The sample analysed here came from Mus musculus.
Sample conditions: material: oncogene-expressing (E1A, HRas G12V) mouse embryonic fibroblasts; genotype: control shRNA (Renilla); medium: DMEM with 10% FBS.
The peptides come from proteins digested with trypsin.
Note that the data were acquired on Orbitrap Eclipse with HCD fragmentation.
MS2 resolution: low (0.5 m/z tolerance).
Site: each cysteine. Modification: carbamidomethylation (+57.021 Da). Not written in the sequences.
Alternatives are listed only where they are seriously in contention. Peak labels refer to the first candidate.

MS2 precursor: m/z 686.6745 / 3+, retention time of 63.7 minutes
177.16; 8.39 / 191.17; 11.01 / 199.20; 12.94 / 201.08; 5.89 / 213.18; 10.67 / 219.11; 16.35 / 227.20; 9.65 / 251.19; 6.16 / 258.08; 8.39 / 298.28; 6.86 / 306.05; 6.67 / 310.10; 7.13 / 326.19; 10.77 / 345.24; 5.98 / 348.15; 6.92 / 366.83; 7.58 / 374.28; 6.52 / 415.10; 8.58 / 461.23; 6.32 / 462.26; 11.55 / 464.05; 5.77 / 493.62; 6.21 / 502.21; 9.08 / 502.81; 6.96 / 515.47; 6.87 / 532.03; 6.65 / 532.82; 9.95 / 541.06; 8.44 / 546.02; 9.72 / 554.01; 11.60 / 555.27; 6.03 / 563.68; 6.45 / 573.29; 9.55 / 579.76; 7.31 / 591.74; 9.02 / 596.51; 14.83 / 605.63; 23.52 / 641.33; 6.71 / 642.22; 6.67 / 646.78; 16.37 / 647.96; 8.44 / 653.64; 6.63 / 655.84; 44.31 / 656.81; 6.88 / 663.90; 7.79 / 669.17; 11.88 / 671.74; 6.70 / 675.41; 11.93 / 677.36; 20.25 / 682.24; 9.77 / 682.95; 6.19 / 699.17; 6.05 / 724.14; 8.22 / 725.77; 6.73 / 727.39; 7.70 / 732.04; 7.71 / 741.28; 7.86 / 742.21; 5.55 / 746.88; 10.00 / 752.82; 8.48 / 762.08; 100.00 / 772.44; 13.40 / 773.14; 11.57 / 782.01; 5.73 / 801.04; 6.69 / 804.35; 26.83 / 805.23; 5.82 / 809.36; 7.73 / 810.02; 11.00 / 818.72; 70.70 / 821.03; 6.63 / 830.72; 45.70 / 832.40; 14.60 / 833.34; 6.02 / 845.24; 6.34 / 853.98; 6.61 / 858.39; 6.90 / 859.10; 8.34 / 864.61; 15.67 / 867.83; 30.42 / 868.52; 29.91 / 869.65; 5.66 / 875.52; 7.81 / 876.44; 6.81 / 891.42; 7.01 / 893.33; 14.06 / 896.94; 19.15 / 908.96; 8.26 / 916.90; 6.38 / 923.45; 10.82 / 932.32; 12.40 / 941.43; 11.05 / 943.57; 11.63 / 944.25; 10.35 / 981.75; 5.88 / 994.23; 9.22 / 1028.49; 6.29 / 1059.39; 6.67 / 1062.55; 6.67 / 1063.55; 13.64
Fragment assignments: 177.16 = y2 | 462.26 = b8++ | 605.63 = b11++ | 655.84 = b12++ | 677.36 = b6-H2O | 762.08 = b14++ | 818.72 = b15++ | 859.10 = b16-H2O++ | 867.83 = b16++ | 923.45 = b8 | 941.43 = b17++ | 1063.55 = b10-H2O
Sequences that fit:
- RGIHCAIDASQTPDIVFAS, probability 99%
Calculated monoisotopic mass: 2057.0000 Da | Error: +0.8 ppm | Backbone bonds with an ion: 7 of 18 | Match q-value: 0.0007 | From protein: Adenylate kinase 2, mitochondrial (Ak2, Q9WTP6) | Organism: Mus musculus | Observed mass: 2057.002 Da | Residues the ladder does not order: R1-D8, A9-Q11, P13-D14, A18-S19